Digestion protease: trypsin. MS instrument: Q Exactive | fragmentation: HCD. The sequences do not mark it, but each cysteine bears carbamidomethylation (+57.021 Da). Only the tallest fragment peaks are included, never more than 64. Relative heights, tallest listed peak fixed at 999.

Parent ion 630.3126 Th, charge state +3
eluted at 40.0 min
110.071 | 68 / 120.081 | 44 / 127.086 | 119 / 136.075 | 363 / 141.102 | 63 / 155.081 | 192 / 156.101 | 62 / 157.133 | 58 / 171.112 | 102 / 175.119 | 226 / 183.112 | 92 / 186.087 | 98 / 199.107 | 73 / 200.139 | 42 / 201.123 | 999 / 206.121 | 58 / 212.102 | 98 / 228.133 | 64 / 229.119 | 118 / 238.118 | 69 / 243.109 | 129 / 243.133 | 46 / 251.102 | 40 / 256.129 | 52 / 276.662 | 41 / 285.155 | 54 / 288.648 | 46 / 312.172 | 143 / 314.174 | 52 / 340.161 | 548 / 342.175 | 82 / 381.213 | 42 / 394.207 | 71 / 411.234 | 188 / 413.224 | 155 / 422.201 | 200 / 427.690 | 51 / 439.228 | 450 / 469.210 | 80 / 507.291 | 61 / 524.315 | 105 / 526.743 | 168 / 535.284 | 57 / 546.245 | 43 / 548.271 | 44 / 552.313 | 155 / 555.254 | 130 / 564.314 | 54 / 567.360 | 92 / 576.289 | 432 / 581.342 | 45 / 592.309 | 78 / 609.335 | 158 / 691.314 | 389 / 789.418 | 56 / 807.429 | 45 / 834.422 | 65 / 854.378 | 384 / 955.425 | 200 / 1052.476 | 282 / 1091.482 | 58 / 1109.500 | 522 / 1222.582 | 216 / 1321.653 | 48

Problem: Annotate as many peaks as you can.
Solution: y1 (175.119), y3 (413.224), y4 (576.289), y4++ (288.648), y5 (691.314), y6 (854.378), y6++ (427.690), y7 (955.425), y8 (1052.476), y8++ (526.743), y9 (1109.500), y9++ (555.254), y10 (1222.582), y11 (1321.653), b2 (229.119), y7-H2O++ (469.210), y9-H2O (1091.482), y9-H2O++ (546.245), b5-H2O (422.201), a2 (201.123), internal PG-CO (127.086), internal PG (155.081), internal LG (171.112), internal GQ (186.087), internal PT (199.107), internal QV-CO (200.139), internal PGG (212.102), internal QV (228.133), internal GPT-H2O (238.118), internal GGQ (243.109), internal GPT (256.129), internal GQV (285.155), internal PGGQ (340.161), internal GGQV (342.175), internal PGGQV (439.228), internal PGGQVL (552.313), immonium H (110.071), immonium Y (136.075)

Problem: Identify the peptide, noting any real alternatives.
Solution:
- DLPGGQVLGPTYDYTHR - confident

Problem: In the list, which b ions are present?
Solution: b2.

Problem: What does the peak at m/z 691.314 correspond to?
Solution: The ion y5 accounts for m/z 691.314: the last 5 residues (DYTHR), charge 1+.